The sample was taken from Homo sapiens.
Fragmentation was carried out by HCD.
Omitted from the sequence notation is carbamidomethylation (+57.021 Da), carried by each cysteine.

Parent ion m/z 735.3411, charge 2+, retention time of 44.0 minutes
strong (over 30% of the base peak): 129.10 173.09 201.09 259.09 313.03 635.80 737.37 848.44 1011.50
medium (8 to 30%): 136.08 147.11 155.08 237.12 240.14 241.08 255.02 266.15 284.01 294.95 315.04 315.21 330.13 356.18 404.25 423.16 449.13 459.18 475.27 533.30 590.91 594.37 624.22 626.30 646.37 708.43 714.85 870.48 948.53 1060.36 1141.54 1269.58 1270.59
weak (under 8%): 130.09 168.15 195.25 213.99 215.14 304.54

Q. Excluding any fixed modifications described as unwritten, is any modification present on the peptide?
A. Affirmative: deamidation on Q4.

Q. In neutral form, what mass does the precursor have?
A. 1468.668 Da [(m/z − 1.00728) × 2].

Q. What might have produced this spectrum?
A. AEEQ[Deamidated]YSDLEKEK, almost certain, 99%

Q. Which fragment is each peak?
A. 129.10: y1-H2O+ | 130.09: y1-NH3+ | 136.08: imm(Y) | 147.11: y1+ | 173.09: a2+ | 201.09: b2+ | 330.13: b3+ | 404.25: y3+ | 459.18: b4+ | 533.30: y4+ | 626.30: y10-H2O++ | 646.37: y5+ | 848.44: y7+ | 1011.50: y8+ | 1269.58: y10+ | 1270.59: y10+ M+1